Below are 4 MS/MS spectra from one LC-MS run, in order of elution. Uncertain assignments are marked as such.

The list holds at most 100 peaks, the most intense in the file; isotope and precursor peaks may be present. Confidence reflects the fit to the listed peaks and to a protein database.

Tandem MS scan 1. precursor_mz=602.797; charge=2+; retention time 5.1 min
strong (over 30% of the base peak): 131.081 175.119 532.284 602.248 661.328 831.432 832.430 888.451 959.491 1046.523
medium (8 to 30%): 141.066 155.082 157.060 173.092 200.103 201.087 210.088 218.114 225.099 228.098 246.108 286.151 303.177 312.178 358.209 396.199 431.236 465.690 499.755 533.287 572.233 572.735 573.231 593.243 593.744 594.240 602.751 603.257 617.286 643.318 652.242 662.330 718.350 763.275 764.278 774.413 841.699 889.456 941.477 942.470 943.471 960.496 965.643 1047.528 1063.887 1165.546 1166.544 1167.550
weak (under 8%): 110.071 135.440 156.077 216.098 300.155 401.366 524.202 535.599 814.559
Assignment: unknown

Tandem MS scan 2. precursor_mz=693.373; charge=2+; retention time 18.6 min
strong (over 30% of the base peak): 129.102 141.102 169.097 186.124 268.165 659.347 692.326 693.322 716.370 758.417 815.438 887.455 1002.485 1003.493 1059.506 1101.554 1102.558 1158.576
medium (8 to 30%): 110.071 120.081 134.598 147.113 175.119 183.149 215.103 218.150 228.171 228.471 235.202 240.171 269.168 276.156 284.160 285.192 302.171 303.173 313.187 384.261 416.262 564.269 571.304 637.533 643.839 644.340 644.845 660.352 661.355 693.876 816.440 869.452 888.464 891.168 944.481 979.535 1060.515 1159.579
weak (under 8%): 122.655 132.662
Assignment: VK[+57.0215]VDEVGGEALGR, tentative, 55%; [+57.0215]-VKVDEVGGEALGR, speculative, 10%; VKVDEVGGE[+57.0215]ALGR, speculative, 10%; none of these, speculative, 25%
The doubt is over which residue is modified.
Fragment ions (best match):
- y1, 175.119
- int(VD), 215.103
- b2-NH3, 268.165
- b2-NH3 isotope, 269.168
- b2, 285.192
- b3, 384.261
- y4, 416.262
- y12²⁺, 643.839
- y12²⁺ isotope, 644.340
- y12²⁺ 2nd isotope, 644.845
- y7, 659.347
- y7 isotope, 660.352
- y7 2nd isotope, 661.355
- y8, 758.417
- y9-H2O, 869.452
- y9, 887.455
- y9 isotope, 888.464
- y10, 1002.485
- y10 isotope, 1003.493
- y11, 1101.554
- y11 isotope, 1102.558

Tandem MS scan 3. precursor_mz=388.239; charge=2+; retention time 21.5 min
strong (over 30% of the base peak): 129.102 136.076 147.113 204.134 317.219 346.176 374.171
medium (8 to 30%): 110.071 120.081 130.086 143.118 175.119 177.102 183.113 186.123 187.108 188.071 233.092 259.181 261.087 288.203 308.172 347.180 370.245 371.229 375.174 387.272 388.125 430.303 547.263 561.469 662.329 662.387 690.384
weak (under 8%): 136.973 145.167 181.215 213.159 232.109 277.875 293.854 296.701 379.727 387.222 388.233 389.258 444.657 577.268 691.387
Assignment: IS[-18.0106]YIIGK, tentative, 45%; LS[-18.0106]YIIGK, tentative, 45%
The sequence fits with Ile and with Leu.
Fragment ions (best match):
- y1-H2O, 129.102
- y1-NH3, 130.086
- imm. Y, 136.076
- y1, 147.113
- b2, 183.113
- y2-H2O, 186.123
- y2-NH3, 187.108
- y2, 204.134
- int(S[-18.0106]Y), 233.092
- y3, 317.219
- b3, 346.176
- b3 isotope, 347.180
- precursor-NH3²⁺, 379.727
- y4, 430.303
- y6, 662.387

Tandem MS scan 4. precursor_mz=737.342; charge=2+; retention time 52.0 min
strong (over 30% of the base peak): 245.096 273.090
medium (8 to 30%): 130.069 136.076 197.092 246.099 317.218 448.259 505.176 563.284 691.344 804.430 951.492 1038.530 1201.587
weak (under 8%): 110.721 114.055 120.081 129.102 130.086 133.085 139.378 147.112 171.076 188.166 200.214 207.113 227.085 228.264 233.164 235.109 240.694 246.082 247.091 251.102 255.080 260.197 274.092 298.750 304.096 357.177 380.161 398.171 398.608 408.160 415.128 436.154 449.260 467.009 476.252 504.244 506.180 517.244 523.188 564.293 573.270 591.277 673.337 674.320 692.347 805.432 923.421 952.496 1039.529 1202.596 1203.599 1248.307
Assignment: [+26.0157]-DMYSFLQDMGLK, fair, 80%; none of these, speculative, 20%
Fragment ions:
- a1, 114.055
- imm. F, 120.081
- y1-H2O, 129.102
- y1-NH3, 130.086
- imm. Y, 136.076
- y1, 147.112
- int(SF-CO), 207.113
- int(SF), 235.109
- a2, 245.096
- a2 isotope, 246.099
- int(YS), 251.102
- b2-H2O, 255.080
- y2, 260.197
- b2, 273.090
- b2 isotope, 274.092
- int(DMG), 304.096
- y3, 317.218
- int(LQD), 357.177
- int(YSF-H2O), 380.161
- int(YSF), 398.171
- a3, 408.160
- b3, 436.154
- y4, 448.259
- y4 isotope, 449.260
- y8²⁺, 476.252
- int(FLQD), 504.244
- b4-H2O, 505.176
- b4-H2O isotope, 506.180
- b4, 523.188
- y5, 563.284
- y6-H2O, 673.337
- y6-NH3, 674.320
- y6, 691.344
- y6 isotope, 692.347
- y7, 804.430
- y7 isotope, 805.432
- y8, 951.492
- y8 isotope, 952.496
- y9, 1038.530
- y9 isotope, 1039.529
- y10, 1201.587
- y10 isotope, 1202.596
- y10 2nd isotope, 1203.599

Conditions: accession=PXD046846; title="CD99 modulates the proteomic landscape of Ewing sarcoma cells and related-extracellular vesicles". The sample is from Homo sapiens. Recorded for this sample: strain: TC-71; material: extracellular vesicles from cell culture medium; health: Ewing sarcoma; medium: IMDM with 10% vesicle-depleted fetal bovine serum; time: 24 h conditioning; extract: RIPA lysate, tryptic digest. Digestion of the proteins employed trypsin. Which instrument? Q Exactive.